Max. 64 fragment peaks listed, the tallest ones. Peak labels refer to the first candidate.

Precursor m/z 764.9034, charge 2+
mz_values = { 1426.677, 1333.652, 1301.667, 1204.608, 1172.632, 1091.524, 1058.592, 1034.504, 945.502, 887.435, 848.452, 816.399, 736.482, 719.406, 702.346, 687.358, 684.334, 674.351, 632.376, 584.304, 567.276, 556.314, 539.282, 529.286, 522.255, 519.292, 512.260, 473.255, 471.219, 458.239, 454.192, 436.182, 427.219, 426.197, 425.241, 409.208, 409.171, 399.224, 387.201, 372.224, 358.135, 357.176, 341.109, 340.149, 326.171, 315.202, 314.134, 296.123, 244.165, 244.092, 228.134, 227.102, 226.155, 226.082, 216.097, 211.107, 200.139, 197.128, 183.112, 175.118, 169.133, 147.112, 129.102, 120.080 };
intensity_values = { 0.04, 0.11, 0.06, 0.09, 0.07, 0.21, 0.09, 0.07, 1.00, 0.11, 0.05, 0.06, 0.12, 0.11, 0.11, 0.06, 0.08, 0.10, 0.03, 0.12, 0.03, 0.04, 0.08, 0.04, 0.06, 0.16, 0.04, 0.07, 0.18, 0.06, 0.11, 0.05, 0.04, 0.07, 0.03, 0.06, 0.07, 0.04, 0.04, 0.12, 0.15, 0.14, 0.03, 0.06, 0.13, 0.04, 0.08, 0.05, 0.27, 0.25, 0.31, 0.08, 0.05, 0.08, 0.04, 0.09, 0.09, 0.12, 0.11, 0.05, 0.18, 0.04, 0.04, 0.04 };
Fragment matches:
y9	945.50
b2	228.13
y2	244.17
NE internal	244.09
b4	471.22
y5	519.29
NEN internal	358.14
b3	357.18
y4	372.22
b5	584.30
y7	719.41
b4-17	454.19
a2	200.14
b2-17	211.11
y10	1058.59
PE internal	227.10
NE-18 internal	226.08
PES internal	314.13
y11	1172.63
y9(2+)	473.26
b3-17	340.15
y12	1301.67
PES-18 internal	296.12
y8	848.45
y2-18	226.16
imm. F	120.08
NE-28 internal	216.10
y1-18	129.10
LPES internal	427.22
y3	315.20
y1	147.11
b5-17	567.28
y6	632.38
Assignment: LNENLPESIFGAPK 99%
Modified residues: none; Molecular formula: C69H109N17O22; Calculated monoisotopic mass: 1527.7933 Da; Backbone bonds with an ion: 12 of 13; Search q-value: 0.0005; Measured neutral mass: 1527.792 Da; Cleavage: one end was not made by the enzyme

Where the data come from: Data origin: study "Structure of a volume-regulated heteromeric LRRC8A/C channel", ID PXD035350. Organisms in this study: Homo sapiens and Mus musculus. Proteins were proteolysed with trypsin. Acquisition was done on Orbitrap Exploris 480.